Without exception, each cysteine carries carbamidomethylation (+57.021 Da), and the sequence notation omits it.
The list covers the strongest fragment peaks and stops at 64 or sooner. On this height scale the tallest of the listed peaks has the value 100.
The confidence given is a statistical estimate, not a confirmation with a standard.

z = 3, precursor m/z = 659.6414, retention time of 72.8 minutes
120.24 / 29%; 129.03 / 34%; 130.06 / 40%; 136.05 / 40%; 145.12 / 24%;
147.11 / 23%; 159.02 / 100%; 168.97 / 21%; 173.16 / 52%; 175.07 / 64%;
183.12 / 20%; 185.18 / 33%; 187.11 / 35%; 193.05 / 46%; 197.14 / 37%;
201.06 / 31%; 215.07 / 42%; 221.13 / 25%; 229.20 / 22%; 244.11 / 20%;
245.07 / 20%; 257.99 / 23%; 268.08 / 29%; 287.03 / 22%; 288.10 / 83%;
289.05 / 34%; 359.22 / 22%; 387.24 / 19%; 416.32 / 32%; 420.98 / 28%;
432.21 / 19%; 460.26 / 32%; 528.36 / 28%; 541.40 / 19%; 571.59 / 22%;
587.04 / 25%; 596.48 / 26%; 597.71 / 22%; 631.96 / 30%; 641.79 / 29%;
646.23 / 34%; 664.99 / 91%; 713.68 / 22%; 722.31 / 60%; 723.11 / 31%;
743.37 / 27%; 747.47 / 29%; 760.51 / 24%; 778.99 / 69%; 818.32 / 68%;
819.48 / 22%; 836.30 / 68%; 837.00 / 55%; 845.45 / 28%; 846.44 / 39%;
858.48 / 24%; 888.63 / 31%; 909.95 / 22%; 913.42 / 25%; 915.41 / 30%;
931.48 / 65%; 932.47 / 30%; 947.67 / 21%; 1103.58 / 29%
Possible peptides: {"TGFDIDWARPGDDDVAAR": "99%"}
Precursor error: -0.0 ppm
Measured neutral mass: 1975.902 Da
Order not shown by the fragments: T1-G2, W7-R9, G11-D12, V15-A17
Assignments: 175.07 y1; 416.32 y4; 646.23 y6; 818.32 y8; 915.41 y9; 664.99 y12(2+); 722.31 y13(2+); 778.99 y14(2+); 836.30 y15(2+); 909.95 y16(2+); 420.98 b4; 743.37 y7-H2O; 288.10 b3-H2O; 819.48 y8 M+1

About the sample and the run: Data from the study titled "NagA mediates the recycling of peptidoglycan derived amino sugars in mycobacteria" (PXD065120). The sample originates from Mycolicibacterium smegmatis. Conditions of this sample: material: whole cells; medium: Middlebrook 7H9; time: mid-exponential phase (OD600 0.8); genotype: nagA deletion mutant. Digested with trypsin. Measured on Orbitrap Fusion. MS2 resolution: low (0.5 m/z tolerance).